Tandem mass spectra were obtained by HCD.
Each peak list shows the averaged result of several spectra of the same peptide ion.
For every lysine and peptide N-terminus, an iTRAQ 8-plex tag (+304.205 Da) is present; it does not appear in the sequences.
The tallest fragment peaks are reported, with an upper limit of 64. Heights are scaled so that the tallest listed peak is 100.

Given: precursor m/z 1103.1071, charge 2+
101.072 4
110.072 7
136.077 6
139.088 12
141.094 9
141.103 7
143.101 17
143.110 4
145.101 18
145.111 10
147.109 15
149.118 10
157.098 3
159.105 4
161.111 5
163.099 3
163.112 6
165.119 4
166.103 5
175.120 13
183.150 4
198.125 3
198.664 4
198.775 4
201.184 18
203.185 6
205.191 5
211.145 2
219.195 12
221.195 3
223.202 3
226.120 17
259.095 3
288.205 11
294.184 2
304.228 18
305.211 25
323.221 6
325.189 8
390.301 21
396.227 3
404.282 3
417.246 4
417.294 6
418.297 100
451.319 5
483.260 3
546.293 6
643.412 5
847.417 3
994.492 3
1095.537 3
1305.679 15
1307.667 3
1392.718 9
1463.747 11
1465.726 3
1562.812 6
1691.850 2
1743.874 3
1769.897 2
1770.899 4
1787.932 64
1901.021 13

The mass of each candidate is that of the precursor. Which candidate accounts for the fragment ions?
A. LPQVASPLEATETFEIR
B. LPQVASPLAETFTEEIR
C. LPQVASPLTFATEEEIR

LPQVASPLTFATEEEIR, option C. Matched fragment ions of the b and y series: 11 for A, 12 for B and 14 for C.

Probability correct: 99%
Marked peaks:
b1	418.297
y16	1787.932
tag ion	305.211
a1	390.301
int. PQ	226.120
y11	1305.679
y1	175.120
y2	288.205
y13	1463.747
y12	1392.718
int. PQV	325.189
y4	546.293
y14	1562.812
b3	643.412
Q immonium	101.072
int. PL-CO	183.150
y3	417.246
y7	847.417
int. PQ-CO	198.125
int. PQVA	396.227
y8	994.492
int. PQVAS	483.260
y9	1095.537
int. EE	259.095
int. PL	211.145